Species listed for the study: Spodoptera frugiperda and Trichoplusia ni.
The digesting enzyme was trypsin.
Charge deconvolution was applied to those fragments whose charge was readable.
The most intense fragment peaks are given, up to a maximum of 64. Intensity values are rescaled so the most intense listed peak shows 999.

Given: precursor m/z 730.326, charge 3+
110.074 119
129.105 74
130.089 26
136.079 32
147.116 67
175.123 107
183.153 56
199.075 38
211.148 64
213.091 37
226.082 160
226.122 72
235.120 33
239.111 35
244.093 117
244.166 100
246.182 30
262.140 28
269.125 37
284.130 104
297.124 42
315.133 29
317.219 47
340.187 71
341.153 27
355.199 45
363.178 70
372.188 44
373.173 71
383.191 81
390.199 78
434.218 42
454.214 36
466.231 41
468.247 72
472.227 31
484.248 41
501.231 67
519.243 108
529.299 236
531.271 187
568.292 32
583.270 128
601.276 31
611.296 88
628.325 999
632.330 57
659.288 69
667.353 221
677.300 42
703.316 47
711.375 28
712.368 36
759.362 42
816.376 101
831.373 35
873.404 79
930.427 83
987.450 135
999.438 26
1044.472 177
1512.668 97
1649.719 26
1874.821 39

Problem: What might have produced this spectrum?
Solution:
1. ENAPQHPENQGGGGGMPPMQR, probability 0.99

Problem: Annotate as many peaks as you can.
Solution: 226.08 (b2-H2O+) | 235.12 (int(HP)) | 244.09 (b2+) | 297.12 (b3-H2O+) | 315.13 (b3+) | 363.18 (int(PQH)) | 434.22 (y3+) | 454.21 (int(PPMQ)) | 531.27 (y4+) | 611.30 (y5-NH3+) | 628.33 (y5+) | 659.29 (b6-H2O+) | 677.30 (b6+) | 703.32 (int(PQHPEN)) | 759.36 (y6+) | 873.40 (y8+) | 930.43 (y9+) | 987.45 (y10+) | 999.44 (b9-H2O+) | 1044.47 (y11+) | 1512.67 (y15+) | 1649.72 (y16+) | 1874.82 (y18+)

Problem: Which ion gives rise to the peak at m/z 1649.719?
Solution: The annotation at m/z 1649.719 is y16+, which stands for the last 16 residues (HPENQGGGGGMPPMQR), charge 1+.

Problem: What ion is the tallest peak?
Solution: m/z 628.325: y5+, the last 5 residues (PPMQR), charge 1+.

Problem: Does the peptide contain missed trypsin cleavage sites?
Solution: No, none.